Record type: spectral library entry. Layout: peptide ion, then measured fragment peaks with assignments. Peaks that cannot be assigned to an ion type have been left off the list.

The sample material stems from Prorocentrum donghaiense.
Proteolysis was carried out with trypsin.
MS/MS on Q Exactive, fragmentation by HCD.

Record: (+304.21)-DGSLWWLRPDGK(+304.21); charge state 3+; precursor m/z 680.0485
159.0914 100 immonium W
420.2354 86 b1
508.3383 61 y2
564.2928 18 b3
649.3828 12 a4
659.8626 15 b8²⁺
677.3753 33 b4
720.4137 33 y4
765.9041 17 b10²⁺
809.9390 13 y11²⁺
863.4518 42 b5
Confidence: almost certain, 98%

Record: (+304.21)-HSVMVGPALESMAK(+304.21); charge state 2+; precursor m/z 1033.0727
110.0714 32 immonium H
226.1186 7 GPA internal
305.2115 51 tag ion
414.2754 38 a1
442.2691 100 b1
451.3185 62 y1
501.3053 10 a2
511.2890 31 b2-H2O
522.3530 36 y2
529.3019 51 b2
542.2973 22 b8²⁺
600.3723 10 a3
610.3626 22 b3-H2O
628.3663 54 b3
697.8660 7 b11-H2O²⁺
731.4189 9 a4
740.4231 32 y4
759.4096 82 b4
858.4784 66 b5
915.4967 34 b6
1024.0684 9 prec-H2O²⁺
1150.6373 10 y8
1207.6693 42 y9
1306.7264 10 y10
1437.7595 13 y11
Confidence: almost certain, 99%

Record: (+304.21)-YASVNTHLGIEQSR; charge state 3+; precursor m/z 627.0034
101.0713 2 immonium Q
110.0714 100 immonium H
112.0876 2 immonium R-NH3
136.0755 6 immonium Y
158.0918 7 y1-NH3
171.1105 2 LG internal
175.1187 10 y1
211.1174 2 TH-CO internal
216.0971 2 NT internal
223.1553 3 HL-CO internal
239.1142 4 TH internal
251.1483 2 HL internal
258.1077 2 EQ internal
262.1505 2 y2
305.2094 3 tag ion
373.1819 2 y3-NH3
390.2094 9 y3
440.2769 2 a1
468.2697 21 b1
470.2532 3 y8²⁺
519.2527 7 y4
539.3118 12 b2
598.3426 2 a3
608.3278 10 b3-H2O
624.3365 3 b9²⁺
689.3549 59 y6
707.3981 6 b4-H2O
725.4075 10 b4
802.4374 39 y7
839.4548 17 b5
922.4833 8 b6-H2O
939.5004 13 y8
940.4972 14 b6
1040.5525 2 y9
1154.5752 2 y10
Confidence: almost certain, 99%

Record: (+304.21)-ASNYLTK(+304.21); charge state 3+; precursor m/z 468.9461
136.0758 100 immonium Y
305.2110 12 tag ion
376.2466 23 b1
435.2841 3 a2
445.2707 8 b2-H2O
451.3157 29 y1
463.2801 9 b2
534.3498 2 y2-H2O
549.3278 6 a3
552.3638 34 y2
559.3130 7 b3-H2O
577.3222 55 b3
665.4451 4 y3
712.3910 14 a4
740.3833 18 b4
Confidence: almost certain, 99%